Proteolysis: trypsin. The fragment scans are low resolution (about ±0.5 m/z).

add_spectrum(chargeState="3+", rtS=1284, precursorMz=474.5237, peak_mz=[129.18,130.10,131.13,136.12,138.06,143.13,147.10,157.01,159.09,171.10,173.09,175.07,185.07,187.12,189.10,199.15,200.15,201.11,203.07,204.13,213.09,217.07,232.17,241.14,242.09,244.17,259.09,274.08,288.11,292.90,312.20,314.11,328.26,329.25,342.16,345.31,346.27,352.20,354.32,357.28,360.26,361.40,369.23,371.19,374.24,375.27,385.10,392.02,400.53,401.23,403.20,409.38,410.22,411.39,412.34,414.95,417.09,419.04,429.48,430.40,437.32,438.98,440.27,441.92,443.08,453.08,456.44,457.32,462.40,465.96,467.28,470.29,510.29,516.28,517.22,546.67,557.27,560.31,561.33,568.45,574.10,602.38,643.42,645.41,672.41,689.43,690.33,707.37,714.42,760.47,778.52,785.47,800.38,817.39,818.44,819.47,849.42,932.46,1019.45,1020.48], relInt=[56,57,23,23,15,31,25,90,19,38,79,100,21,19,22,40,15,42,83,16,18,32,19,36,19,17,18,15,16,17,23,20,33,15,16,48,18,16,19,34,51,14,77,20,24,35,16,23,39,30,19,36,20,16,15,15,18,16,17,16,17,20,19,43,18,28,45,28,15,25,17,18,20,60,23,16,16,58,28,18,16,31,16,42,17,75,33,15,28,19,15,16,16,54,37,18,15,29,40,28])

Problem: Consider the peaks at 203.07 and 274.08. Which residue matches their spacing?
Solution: gap=71.01; residue=alanine (A); residue mass=71.04

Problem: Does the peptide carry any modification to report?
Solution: No, there is none to report.

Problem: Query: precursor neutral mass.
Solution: 1420.549 Da, found by subtracting 1.00728 from the m/z and multiplying the difference by 3.

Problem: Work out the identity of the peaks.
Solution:
175.07	y1 or a2
185.07	b2-H2O or y3^2
203.07	b2
274.08	b3
312.20	y2
352.20	y3-NH3
369.23	y3
403.20	b4
409.38	y7^2
510.29	y9^2
516.28	y4
517.22	y4 M+1
645.41	y5
817.39	y7
818.44	y7 M+1
932.46	y8
1019.45	y9
1020.48	y9 M+1

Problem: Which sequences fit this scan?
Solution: SDAESDGDEFGHR
Estimated confidence: almost certain
Other possibilities: none found